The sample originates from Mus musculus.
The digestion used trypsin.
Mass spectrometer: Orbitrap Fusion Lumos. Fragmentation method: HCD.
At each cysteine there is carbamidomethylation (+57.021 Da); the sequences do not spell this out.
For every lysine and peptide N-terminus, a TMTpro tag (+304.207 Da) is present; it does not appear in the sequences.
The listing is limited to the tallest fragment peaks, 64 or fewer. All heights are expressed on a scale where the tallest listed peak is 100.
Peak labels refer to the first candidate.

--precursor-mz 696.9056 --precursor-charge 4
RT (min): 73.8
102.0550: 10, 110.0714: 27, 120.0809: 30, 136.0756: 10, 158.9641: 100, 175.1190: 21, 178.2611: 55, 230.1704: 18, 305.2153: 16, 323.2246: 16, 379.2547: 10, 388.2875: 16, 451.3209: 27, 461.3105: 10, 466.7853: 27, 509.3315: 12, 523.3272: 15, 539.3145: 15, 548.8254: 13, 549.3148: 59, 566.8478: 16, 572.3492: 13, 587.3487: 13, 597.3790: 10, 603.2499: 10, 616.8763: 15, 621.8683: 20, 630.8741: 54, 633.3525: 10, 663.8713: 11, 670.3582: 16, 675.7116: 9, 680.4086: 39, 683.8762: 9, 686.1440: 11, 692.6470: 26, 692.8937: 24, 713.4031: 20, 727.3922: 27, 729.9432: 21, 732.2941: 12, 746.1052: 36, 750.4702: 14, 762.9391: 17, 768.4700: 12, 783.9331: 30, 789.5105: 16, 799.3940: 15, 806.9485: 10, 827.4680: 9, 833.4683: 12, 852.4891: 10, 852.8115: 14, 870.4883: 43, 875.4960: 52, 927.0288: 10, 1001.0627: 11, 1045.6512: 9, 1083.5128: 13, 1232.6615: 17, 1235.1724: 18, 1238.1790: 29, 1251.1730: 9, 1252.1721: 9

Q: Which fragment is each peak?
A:
y1 +R	175.1190
y4 +FLN	549.3148
y6++ +KD	548.8254
y8++ +TE	663.8713
y9++ +V	713.4031
y10++ +V	762.9391
y12++ +SQ	870.4883
y13++ +I	927.0288
b1 +R	461.3105
b5++	466.7853
b6 +I	1045.6512
b6++	523.3272
b7++ +S	566.8478
b8++ +Q	630.8741
b9++ +V	680.4086
b10++ +V	729.9432
b14+++	746.1052
b2-NH3	572.3492
b4-NH3	768.4700
b8-H2O++	621.8683
p-NH3++++	692.6470
imm(E)	102.0550
imm(F)	120.0809
whole tag	305.2153
p-NH3++++ isotope	692.8937

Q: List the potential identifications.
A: RQPVFISQVVTEKDFLNR, 0.99

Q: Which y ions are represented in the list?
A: y1, y4, y6, y8, y9, y10, y12 and y13.